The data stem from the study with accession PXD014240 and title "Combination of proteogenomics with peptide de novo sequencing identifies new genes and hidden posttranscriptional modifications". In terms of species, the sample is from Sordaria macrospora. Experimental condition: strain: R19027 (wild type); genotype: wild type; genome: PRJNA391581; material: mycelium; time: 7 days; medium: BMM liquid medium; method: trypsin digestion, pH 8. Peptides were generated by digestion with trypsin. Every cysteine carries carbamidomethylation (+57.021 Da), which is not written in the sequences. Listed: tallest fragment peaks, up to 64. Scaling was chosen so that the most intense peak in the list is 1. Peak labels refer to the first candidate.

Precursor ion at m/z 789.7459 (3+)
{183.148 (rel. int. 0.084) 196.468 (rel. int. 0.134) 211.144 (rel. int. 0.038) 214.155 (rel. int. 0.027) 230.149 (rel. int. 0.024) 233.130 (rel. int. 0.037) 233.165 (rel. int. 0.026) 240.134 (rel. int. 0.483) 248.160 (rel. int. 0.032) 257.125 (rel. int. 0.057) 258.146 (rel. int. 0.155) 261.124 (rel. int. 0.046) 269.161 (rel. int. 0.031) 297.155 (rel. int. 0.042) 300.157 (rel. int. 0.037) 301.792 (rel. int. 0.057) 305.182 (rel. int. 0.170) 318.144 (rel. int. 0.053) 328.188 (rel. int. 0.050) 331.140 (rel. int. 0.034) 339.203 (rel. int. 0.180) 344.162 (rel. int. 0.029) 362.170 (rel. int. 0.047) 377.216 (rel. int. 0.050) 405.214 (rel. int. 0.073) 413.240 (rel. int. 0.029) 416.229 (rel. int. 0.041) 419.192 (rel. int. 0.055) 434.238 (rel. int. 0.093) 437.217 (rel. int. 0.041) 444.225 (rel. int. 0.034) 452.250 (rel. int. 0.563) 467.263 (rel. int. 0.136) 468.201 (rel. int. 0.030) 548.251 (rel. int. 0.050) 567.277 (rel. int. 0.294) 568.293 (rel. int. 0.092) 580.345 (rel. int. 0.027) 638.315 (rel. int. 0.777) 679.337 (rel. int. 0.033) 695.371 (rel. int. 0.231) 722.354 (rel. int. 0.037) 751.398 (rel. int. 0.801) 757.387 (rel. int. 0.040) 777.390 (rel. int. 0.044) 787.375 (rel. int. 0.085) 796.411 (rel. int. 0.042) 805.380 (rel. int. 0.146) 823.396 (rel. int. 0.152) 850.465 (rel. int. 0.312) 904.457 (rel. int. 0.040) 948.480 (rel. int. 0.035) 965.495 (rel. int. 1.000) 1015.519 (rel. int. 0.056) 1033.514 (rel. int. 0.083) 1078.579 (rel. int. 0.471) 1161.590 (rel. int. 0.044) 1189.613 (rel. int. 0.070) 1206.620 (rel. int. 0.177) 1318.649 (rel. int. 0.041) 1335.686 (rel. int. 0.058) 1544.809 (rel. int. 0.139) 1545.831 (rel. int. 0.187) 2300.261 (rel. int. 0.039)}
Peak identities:
y2: 248.160
y3: 305.182
y4: 452.250
y5: 567.277
y6: 638.315
y7: 751.398
y8: 850.465
y9: 965.495
y10: 1078.579
y11: 1206.620
b3: 258.146
b4: 405.214
b7: 722.354
b8: 823.396
b11: 1161.590
y4-18: 434.238
y9-17: 948.480
y11-17: 1189.613
b3-18: 240.134
b5-18: 444.225
b8-18: 805.380
b10-18: 1015.519
a3: 230.149
a4: 377.216
internal PL-28: 183.148
internal PL: 211.144
internal PY-28: 233.130
internal QQ: 257.125
internal PY: 261.124
internal LAD: 300.157
internal GPY: 318.144
internal LDV: 328.188
internal PLQ: 339.203
internal PYT-18: 344.162
internal PYT: 362.170
internal GPYT: 419.192
internal PLQQ: 467.263
internal PLQQL: 580.345
internal PLQQLD: 695.371
Peptide call: GSLFGPYTPLQQLDVLADFGTK (prob. 99%)
Modified residues: none | Elemental formula: C110H167N25O33 | Theoretical neutral mass: 2366.2158 Da | Matched intensity: 83% | Bond coverage: 14 of 21 | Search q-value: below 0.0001 | Protein: UDENN domain-containing protein (SMACR_09128, A0A8S8ZGG5) | Species: Sordaria macrospora | Neutral mass: 2366.216 Da